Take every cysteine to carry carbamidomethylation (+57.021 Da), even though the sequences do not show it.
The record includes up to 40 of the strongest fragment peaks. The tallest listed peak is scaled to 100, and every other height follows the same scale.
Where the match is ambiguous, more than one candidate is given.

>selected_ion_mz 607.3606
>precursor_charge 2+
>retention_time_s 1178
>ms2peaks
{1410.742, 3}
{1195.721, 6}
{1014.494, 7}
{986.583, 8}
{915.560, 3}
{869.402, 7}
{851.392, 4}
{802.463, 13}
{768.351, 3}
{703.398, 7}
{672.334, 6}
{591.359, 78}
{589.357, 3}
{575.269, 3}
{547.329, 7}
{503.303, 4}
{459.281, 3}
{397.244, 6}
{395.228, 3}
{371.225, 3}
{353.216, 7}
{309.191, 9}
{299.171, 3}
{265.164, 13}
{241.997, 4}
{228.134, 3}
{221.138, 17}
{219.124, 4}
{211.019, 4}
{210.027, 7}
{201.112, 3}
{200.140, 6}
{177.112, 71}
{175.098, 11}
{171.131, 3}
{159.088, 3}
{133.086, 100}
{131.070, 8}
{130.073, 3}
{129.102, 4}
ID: QVAIVGEAIVSK
Confidence: highly likely, 90%
Elemental formula: C54H96N14O17
Calculated monoisotopic mass: 1212.7078 Da
Mass error: -0.9 ppm
Bond coverage: 4 of 11
Annotated peaks: 129.102: y1-H2O; 200.140: a2; 228.134: b2; 299.171: b3; 395.228: b4-NH3; 703.398: y7; 802.463: y8; 915.560: y9; 986.583: y10

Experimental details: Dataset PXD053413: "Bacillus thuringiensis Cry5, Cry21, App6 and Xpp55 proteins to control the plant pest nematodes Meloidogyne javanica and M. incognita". The sample was taken from Bacillus thuringiensis. Digest: trypsin. Instrument of acquisition: TripleTOF 6600.